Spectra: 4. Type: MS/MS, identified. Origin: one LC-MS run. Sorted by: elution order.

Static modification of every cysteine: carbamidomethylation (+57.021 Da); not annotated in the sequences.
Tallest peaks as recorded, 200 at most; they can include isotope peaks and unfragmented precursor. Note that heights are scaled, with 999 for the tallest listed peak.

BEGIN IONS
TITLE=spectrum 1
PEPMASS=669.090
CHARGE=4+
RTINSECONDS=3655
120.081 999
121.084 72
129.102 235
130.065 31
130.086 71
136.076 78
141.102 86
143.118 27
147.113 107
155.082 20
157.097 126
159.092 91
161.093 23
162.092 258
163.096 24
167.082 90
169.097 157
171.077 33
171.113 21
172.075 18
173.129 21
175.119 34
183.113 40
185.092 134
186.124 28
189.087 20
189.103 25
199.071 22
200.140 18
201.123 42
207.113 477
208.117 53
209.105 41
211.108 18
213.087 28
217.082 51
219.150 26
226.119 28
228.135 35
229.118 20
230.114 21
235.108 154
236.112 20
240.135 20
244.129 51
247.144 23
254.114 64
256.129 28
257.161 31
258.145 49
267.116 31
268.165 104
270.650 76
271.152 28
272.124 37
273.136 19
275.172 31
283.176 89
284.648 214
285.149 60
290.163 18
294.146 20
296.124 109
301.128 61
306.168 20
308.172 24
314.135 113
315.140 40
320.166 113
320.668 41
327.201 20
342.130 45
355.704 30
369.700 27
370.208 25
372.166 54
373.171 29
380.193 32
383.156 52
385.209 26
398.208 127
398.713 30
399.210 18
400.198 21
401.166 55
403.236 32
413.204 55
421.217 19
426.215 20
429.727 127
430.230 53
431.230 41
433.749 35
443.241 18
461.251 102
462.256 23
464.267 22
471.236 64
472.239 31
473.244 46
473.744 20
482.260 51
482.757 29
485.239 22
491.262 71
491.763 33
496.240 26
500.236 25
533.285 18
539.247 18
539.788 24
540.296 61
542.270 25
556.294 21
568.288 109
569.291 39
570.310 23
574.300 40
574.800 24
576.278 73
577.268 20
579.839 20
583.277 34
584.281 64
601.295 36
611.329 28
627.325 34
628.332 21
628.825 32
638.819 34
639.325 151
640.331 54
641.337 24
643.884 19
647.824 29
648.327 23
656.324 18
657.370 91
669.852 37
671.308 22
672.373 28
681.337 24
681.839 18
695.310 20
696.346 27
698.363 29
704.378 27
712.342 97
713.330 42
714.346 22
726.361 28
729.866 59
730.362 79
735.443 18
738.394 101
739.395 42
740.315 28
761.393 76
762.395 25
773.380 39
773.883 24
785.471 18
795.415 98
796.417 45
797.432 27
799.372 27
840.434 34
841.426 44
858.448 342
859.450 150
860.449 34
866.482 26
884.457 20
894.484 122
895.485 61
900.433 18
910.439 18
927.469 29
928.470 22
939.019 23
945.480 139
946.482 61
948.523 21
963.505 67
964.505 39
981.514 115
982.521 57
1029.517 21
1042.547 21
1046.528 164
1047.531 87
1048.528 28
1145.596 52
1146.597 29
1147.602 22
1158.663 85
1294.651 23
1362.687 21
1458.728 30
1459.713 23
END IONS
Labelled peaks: 147.113 y1 +K, 275.172 y2 +Q, 461.251 y3 +W, 576.278 y4 +D, 704.378 y5 +K, 761.393 y6 +G, 858.448 y7 +P, 429.727 y7++, 945.480 y8 +S, 473.244 y8++, 1046.528 y9 +T, 1145.596 y10 +V, 681.337 y12++ +SE, 1458.728 y13 +P, 729.866 y13++, 773.380 y14++ +S, 235.108 b2 +FS, 1029.517 b10, 129.102 y1-H2O, 130.086 y1-NH3, 257.161 y2-H2O, 258.145 y2-NH3, 443.241 y3-H2O, 840.434 y7-H2O, 841.426 y7-NH3, 421.217 y7-NH3++, 927.469 y8-H2O, 1294.651 b13-H2O, 207.113 a2, 141.102 internal-PA-CO, 143.118 internal-AV-CO, 155.082 internal-PG, 157.097 internal-VG, 161.093 internal-TS-CO, 167.082 internal-SP-H2O, 169.097 internal-PA, 171.077 internal-TS-H2O, 171.113 internal-AV, 173.129 internal-VT-CO, 183.113 internal-VT-H2O, 185.092 internal-SP, 186.124 internal-GK, 189.087 internal-TS, 199.071 internal-SE-H2O, 201.123 internal-VT, 209.105 internal-HA, 211.108 internal-EV-H2O, 217.082 internal-SE, 228.135 internal-AVG, 229.118 internal-EV, 244.129 internal-KD, 254.114 internal-SPS-H2O, 256.129 internal-SPA, 268.165 internal-PAV, 272.124 internal-SPS, 273.136 internal-YH-CO, 283.176 internal-PGK, 296.124 internal-PSE-H2O, 301.128 internal-YH, 308.172 internal-HAV, 314.135 internal-PSE, 327.201 internal-AVGV, 370.208 internal-SPGK, 372.166 internal-YHA, 385.209 internal-VTSP, 400.198 internal-VYH, 401.166 internal-SPSE, 413.204 internal-PSEV, 431.230 internal-PAVY, 471.236 internal-AVYH, 568.288 internal-PAVYH, 584.281 internal-PGKDW, 639.325 internal-PAVYHA, 712.342 internal-PGKDWQ, 120.081 F immonium, 136.076 Y immonium, 159.092 W immonium, 121.084 F immonium iso1, 208.117 a2 iso1, 236.112 b2 iso1, 315.140 internal-PSE iso1, 373.171 internal-YHA iso1, 430.230 y7++ iso1, 462.256 y3 iso1, 472.239 internal-AVYH iso1, 473.744 y8++ iso1, 569.291 internal-PAVYH iso1, 640.331 internal-PAVYHA iso1, 641.337 internal-PAVYHA iso2, 681.839 y12++ iso1, 730.362 y13++ iso1, 762.395 y6 iso1, 773.883 y14++ iso1, 859.450 y7 iso1, 860.449 y7 iso2, 928.470 y8-H2O iso1, 946.482 y8 iso1, 1047.531 y9 iso1, 1048.528 y9 iso2, 1146.597 y10 iso1, 1147.602 y10 iso2
Peptide call: FSPAVYHAVGVSPSEVTSPGKDWQK (99%)
Protein: Hydrolase, TatD family (TDE_2730, Q73J46)

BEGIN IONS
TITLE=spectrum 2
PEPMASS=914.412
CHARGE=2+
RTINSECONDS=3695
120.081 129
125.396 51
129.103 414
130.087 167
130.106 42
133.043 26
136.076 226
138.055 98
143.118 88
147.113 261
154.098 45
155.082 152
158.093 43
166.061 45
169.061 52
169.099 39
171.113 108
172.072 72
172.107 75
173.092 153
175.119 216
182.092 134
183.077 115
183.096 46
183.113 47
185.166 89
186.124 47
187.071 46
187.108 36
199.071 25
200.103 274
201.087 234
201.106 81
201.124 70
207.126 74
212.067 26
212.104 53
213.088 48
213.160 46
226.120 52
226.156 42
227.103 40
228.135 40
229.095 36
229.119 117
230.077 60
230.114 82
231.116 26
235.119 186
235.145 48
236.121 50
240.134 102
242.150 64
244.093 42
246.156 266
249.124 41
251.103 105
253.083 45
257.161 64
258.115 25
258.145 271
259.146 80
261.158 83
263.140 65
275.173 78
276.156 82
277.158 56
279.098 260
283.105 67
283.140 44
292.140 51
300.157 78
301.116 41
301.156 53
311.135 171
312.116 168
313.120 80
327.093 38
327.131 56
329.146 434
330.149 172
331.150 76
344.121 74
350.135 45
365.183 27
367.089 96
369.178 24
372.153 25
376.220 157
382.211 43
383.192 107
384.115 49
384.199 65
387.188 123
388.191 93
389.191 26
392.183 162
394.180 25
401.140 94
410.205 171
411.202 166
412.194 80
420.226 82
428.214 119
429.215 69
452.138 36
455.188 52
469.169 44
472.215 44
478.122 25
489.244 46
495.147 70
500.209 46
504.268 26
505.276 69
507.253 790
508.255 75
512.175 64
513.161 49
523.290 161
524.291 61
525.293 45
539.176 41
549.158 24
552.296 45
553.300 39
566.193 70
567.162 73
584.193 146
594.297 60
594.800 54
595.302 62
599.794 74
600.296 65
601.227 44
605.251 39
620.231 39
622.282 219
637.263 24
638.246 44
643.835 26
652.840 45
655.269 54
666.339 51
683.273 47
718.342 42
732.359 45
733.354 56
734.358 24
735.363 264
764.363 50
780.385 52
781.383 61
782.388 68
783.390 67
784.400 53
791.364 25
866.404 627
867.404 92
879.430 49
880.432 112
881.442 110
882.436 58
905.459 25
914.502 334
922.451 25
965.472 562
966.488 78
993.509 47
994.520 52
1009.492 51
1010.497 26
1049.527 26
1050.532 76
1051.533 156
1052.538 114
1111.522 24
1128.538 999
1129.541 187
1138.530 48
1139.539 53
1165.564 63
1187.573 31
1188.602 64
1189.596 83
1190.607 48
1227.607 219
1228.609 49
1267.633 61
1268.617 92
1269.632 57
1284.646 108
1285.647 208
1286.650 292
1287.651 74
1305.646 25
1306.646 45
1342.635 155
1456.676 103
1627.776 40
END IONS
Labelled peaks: 175.119 y1 +R, 420.226 y4 +GST, 507.253 y5 +S, 622.282 y6 +D, 735.363 y7 +L, 866.404 y8 +M, 965.472 y9 +V, 1128.538 y10 +Y, 1227.607 y11 +V, 1342.635 y12 +D, 1456.676 y13 +N, 201.087 b2 +AE, 372.153 b4 +GN, 601.227 b6 +ND, 158.093 y1-NH3, 489.244 y5-H2O, 605.251 y6-NH3, 718.342 y7-NH3, 183.077 b2-H2O, 469.169 b5-NH3, 584.193 b6-NH3, 173.092 a2, 230.114 a3, 283.105 internal-EGN-H2O, 301.116 internal-EGN, 329.146 internal-NDV, 344.121 internal-NND, 394.180 internal-YVM, 401.140 internal-GNND, 136.076 Y immonium, 231.116 a3 iso1, 330.149 internal-NDV iso1, 331.150 internal-NDV iso2, 508.255 y5 iso1, 867.404 y8 iso1, 1129.541 y10 iso1, 1228.609 y11 iso1
Peptide call: AEGNNDVYVMLDSGSTR (99%)
Protein: Lipoprotein (TDE_0270, Q73R23)

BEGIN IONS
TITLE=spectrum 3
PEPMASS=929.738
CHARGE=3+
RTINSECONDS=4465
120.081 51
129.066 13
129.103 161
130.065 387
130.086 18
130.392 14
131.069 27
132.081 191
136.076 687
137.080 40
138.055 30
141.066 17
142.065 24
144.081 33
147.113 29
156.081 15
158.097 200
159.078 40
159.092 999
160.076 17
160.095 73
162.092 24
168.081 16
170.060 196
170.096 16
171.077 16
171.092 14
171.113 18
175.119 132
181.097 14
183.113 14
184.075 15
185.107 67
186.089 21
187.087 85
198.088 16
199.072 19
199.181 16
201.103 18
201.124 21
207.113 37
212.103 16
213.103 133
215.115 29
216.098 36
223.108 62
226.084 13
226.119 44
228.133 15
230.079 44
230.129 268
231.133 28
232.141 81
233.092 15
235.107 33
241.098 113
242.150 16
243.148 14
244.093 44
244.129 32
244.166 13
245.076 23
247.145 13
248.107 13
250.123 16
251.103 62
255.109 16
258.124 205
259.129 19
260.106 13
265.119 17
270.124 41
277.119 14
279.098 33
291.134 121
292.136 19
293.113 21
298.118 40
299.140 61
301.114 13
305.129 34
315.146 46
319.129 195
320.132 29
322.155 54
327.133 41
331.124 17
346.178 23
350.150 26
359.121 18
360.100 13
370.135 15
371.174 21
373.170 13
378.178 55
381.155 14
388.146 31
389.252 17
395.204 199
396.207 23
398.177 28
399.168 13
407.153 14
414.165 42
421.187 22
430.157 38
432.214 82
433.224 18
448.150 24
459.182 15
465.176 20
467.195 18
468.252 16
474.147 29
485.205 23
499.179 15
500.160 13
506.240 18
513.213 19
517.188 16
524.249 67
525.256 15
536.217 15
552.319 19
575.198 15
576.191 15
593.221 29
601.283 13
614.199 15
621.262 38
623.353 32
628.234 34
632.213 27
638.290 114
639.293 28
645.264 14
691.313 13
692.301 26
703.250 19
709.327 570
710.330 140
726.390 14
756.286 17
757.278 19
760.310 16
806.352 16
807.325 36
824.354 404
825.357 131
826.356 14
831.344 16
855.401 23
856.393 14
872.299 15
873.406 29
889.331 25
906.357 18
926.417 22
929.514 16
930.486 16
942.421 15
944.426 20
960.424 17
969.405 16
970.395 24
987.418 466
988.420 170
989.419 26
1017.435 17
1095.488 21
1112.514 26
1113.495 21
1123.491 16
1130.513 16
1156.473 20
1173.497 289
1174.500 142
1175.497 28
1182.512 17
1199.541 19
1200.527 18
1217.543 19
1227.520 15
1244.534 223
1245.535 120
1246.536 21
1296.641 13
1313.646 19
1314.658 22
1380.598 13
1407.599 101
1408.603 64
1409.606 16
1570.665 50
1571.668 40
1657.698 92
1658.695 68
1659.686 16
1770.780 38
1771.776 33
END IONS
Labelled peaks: 175.119 y1 +R, 232.141 y2 +G, 395.204 y3 +Y, 524.249 y4 +E, 638.290 y5 +N, 709.327 y6 +A, 824.354 y7 +D, 987.418 y8 +Y, 1173.497 y9 +W, 1244.534 y10 +A, 1407.599 y11 +Y, 1570.665 y12 +Y, 1657.698 y13 +S, 1770.780 y14 +L, 258.124 b2 +WA, 315.146 b3 +G, 645.264 b6 +TND, 889.331 b8 +ED, 1017.435 b9 +K, 1130.513 b10 +L, 1217.543 b11 +S, 1380.598 b12 +Y, 215.115 y2-NH3, 378.178 y3-NH3, 506.240 y4-H2O, 621.262 y5-NH3, 691.313 y6-H2O, 692.301 y6-NH3, 807.325 y7-NH3, 969.405 y8-H2O, 970.395 y8-NH3, 485.205 y8-H2O++, 1156.473 y9-NH3, 513.213 b5-NH3, 628.234 b6-NH3, 757.278 b7-NH3, 872.299 b8-NH3, 1113.495 b10-NH3, 1199.541 b11-H2O, 1200.527 b11-NH3, 230.129 a2, 129.066 internal-AG, 141.066 internal-GT-H2O, 159.078 internal-GT, 183.113 internal-LS-H2O, 186.089 internal-AN, 198.088 internal-TN-H2O, 201.124 internal-LS, 207.113 internal-YA-CO, 216.098 internal-TN, 223.108 internal-SY-CO, 226.084 internal-NE-H2O, 230.079 internal-ND, 233.092 internal-SY-H2O, 235.107 internal-YA, 244.093 internal-NE, 244.129 internal-DK, 245.076 internal-DE, 251.103 internal-SY, 265.119 internal-EY-CO, 279.098 internal-YD, 293.113 internal-EY, 299.140 internal-YY-CO, 301.114 internal-DAN, 322.155 internal-WY-CO, 327.133 internal-YY, 331.124 internal-TND, 350.150 internal-WY, 359.121 internal-NDE, 373.170 internal-EDK, 388.146 internal-GTND, 414.165 internal-SYY, 421.187 internal-YAW, 430.157 internal-DANE, 465.176 internal-WYD, 474.147 internal-NDED, 536.217 internal-AWYD, 136.076 Y immonium, 159.092 W immonium, 137.080 Y immonium iso1, 160.095 W immonium iso1, 231.133 a2 iso1, 259.129 b2 iso1, 396.207 y3 iso1, 525.256 y4 iso1, 639.293 y5 iso1, 710.330 y6 iso1, 825.357 y7 iso1, 826.356 y7 iso2, 988.420 y8 iso1, 989.419 y8 iso2, 1174.500 y9 iso1, 1175.497 y9 iso2, 1245.535 y10 iso1, 1246.536 y10 iso2, 1408.603 y11 iso1, 1409.606 y11 iso2, 1571.668 y12 iso1, 1658.695 y13 iso1, 1659.686 y13 iso2, 1771.776 y14 iso1
Peptide call: WAGTNDEDKLSYYAWYDANEYGR (99%)
Protein: Sulfatase-modifying factor enzyme-like domain-containing protein (TDE_2714, Q73J62)

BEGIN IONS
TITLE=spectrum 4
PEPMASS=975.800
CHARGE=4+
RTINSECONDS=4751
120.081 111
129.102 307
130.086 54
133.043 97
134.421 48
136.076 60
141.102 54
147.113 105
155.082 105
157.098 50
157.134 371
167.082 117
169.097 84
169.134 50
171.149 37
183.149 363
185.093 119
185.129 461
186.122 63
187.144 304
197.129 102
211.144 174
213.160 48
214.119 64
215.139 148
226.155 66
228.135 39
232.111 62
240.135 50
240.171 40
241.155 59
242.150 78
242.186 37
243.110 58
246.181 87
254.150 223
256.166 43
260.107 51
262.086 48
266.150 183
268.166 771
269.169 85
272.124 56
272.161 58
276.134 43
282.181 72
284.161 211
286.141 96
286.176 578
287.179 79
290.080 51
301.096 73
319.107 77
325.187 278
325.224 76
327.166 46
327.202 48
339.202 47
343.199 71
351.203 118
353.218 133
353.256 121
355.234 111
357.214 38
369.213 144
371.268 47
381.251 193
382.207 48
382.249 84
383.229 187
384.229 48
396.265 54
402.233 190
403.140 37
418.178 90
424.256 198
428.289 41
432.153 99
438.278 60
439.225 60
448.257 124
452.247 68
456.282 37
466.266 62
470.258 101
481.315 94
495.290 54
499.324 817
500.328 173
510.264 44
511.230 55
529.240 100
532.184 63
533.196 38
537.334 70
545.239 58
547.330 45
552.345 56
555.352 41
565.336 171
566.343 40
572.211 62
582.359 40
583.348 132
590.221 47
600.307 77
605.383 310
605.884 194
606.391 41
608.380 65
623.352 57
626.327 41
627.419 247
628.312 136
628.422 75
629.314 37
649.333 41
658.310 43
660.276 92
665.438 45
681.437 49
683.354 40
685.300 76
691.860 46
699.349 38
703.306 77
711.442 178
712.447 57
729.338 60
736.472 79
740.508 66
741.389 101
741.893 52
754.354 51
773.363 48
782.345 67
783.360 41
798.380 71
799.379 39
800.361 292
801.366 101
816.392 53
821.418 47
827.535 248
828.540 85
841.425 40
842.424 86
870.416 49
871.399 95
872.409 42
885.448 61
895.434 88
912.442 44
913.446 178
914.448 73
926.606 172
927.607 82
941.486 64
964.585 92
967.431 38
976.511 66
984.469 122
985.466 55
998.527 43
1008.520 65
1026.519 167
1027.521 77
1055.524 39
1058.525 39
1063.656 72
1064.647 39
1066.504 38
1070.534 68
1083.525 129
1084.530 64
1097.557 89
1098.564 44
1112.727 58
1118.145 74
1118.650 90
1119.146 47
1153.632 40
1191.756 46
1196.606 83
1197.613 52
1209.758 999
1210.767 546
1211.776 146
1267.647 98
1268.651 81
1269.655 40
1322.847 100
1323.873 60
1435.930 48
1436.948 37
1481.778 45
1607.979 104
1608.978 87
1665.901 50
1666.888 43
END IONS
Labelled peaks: 147.113 y1 +K, 246.181 y2 +V, 499.324 y5 +PGV, 627.419 y6 +K, 740.508 y7 +L, 827.535 y8 +S, 926.606 y9 +V, 1209.758 y12 +PSV, 605.383 y12++, 1322.847 y13 +I, 1435.930 y14 +L, 1607.979 y16 +GD, 1118.145 y22++, 185.129 b2 +AL, 286.176 b3 +T, 456.282 b5 +IG, 1058.525 b11, 691.860 b14++ +PLN, 1481.778 b15 +V, 741.389 b15++, 1665.901 b17 +IA, 129.102 y1-H2O, 130.086 y1-NH3, 1191.756 y12-H2O, 268.166 b3-H2O, 381.251 b4-H2O, 495.290 b6-H2O, 623.352 b8-H2O, 626.327 b13-NH3++, 157.134 a2, 428.289 a5, 228.135 internal-IGG, 243.110 internal-GGGA, 254.150 internal-PGV, 256.166 internal-GVV, 266.150 internal-PSV-H2O, 272.124 internal-VGD, 272.161 internal-TIG, 282.181 internal-IAP, 284.161 internal-PSV, 286.141 internal-GDL, 301.096 internal-GTC-H2O, 319.107 internal-GTC, 325.187 internal-PLN, 327.202 internal-LNV, 339.202 internal-APIG, 353.218 internal-PGVV, 369.213 internal-PIGT, 383.229 internal-PSVV, 418.178 internal-CEK, 424.256 internal-PLNV, 432.153 internal-CVGD, 470.258 internal-PSVVS, 583.348 internal-PSVVSL, 608.380 internal-PLNVIA, 628.312 internal-PIGTCV, 133.043 C(cam) immonium, 269.169 b3-H2O iso1, 287.179 b3 iso1, 384.229 internal-PSVV iso1, 500.328 y5 iso1, 605.884 y12++ iso1, 606.391 y12++ iso2, 628.422 y6 iso1, 629.314 internal-PIGTCV iso1, 741.893 b15++ iso1, 828.540 y8 iso1, 927.607 y9 iso1, 1118.650 y22++ iso1, 1119.146 y22++ iso2, 1210.767 y12 iso1, 1211.776 y12 iso2, 1608.978 y16 iso1
Peptide call: ALTIGGGACEKPLNVIAPIGTCVGDLIPSVVSLKPGVVK (90%)
Protein: Ion-translocating oxidoreductase complex subunit C (nqrA, Q73PG1)

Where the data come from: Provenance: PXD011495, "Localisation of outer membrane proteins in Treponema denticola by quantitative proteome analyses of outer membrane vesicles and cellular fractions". This one is from Treponema denticola ATCC 35405. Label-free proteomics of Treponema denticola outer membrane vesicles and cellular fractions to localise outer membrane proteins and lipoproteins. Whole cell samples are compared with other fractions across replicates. Conditions of this sample: strain: ATCC 35405. Enzyme used for proteolysis: trypsin. The instrument was Q Exactive, and the fragmentation method was HCD.